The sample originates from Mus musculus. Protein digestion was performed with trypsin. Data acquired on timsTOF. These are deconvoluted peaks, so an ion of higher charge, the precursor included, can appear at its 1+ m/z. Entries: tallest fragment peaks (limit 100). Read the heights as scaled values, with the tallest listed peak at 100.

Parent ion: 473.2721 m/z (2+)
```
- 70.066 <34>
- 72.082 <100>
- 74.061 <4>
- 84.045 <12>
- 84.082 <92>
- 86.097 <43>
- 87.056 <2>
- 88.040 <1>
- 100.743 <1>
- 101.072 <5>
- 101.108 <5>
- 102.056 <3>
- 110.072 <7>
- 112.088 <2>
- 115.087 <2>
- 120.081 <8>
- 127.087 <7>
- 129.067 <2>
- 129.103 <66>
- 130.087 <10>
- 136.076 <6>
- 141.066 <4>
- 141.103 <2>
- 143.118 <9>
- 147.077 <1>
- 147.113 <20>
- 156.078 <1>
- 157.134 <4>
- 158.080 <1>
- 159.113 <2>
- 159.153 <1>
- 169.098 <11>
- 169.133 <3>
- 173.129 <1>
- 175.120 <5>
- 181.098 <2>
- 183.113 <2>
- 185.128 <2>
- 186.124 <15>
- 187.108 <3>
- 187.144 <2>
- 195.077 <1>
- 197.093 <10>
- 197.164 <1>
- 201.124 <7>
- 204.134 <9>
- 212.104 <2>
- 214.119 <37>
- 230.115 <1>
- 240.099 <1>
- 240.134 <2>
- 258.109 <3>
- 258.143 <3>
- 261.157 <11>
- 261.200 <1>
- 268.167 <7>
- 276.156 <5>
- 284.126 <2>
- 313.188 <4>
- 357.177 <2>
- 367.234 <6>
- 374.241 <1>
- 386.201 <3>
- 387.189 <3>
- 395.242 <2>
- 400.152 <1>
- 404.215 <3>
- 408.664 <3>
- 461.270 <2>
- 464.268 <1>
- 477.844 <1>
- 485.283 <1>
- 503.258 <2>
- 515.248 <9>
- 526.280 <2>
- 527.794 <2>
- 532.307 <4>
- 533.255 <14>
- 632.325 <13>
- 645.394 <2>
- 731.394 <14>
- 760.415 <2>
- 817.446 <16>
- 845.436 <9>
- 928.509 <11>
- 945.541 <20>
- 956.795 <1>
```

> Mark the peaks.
[(147.113, "y1+"), (204.134, "y2+"), (261.157, "y3+"), (374.241, "y4+"), (461.270, "y5+"), (532.307, "y6+"), (645.394, "y7+"), (760.415, "y8+"), (817.446, "y9+"), (186.124, "b2+"), (129.103, "y1-H2O+"), (130.087, "y1-NH3+"), (187.108, "y2-NH3+"), (258.143, "y6-NH3++"), (169.098, "b2-NH3+"), (284.126, "b3-NH3+"), (101.108, "a1+"), (464.268, "prec-H2O++"), (945.541, "prec+"), (357.177, "int GDIA"), (387.189, "int DIAS"), (84.082, "imm K-NH3"), (86.097, "imm L/I"), (88.040, "imm D")]

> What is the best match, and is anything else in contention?
KGDIASLGGK (confidence 0.99)

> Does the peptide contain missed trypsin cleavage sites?
1 missed: after K1.

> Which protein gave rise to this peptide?
Protein canopy homolog 3 (Cnpy3, Q9DAU1), residues 215 to 224.